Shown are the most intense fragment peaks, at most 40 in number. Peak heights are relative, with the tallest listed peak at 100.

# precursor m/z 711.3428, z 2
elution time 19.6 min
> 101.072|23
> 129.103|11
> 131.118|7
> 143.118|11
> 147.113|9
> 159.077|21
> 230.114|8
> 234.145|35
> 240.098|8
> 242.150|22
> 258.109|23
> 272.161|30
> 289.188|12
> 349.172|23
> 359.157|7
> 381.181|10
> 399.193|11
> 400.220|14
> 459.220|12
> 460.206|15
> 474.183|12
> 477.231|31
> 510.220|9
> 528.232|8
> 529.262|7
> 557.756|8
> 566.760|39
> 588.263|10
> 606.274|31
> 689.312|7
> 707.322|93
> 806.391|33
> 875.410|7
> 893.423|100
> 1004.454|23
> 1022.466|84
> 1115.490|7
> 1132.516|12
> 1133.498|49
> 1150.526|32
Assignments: 147.113 y_1; 234.145 y_2; 349.172 y_3; 477.231 y_4; 606.274 y_5; 707.322 y_6; 806.391 y_7; 893.423 y_8; 1022.466 y_9; 1150.526 y_10; 159.077 b_2; 272.161 b_3; 400.220 b_4; 529.262 b_5; 129.103 y_1-H2O; 459.220 y_4-H2O; 460.206 y_4-NH3; 588.263 y_5-H2O; 689.312 y_6-H2O; 875.410 y_8-H2O; 1004.454 y_9-H2O; 1132.516 y_10-H2O; 1133.498 y_10-NH3; 566.760 y_10-H2O^2+; 230.114 int QE-CO; 240.098 int QE-H2O; 242.150 int IQ; 258.109 int QE; 359.157 int TEQ; 474.183 int TEQD; 101.072 imm(Q)
ID: TGIQESVTEQDSK [99%]
PTMs: none; Elemental formula: C57H96N16O26; Theoretical neutral mass: 1420.6682 Da; Error: +2.0 ppm; Intensity explained: 91%; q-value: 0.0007; Neutral mass: 1420.671 Da; Cleavage: one end was not made by the enzyme; Order not fixed by the main ion series: T1-G2

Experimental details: Species sampled: Ursus arctos arctos. Sample conditions: material: blood plasma (EDTA); extract: 50K MWCO filter permeate. Protein cleavage by trypsin. Peptides were fragmented with HCD and the spectra were recorded on Q Exactive HF.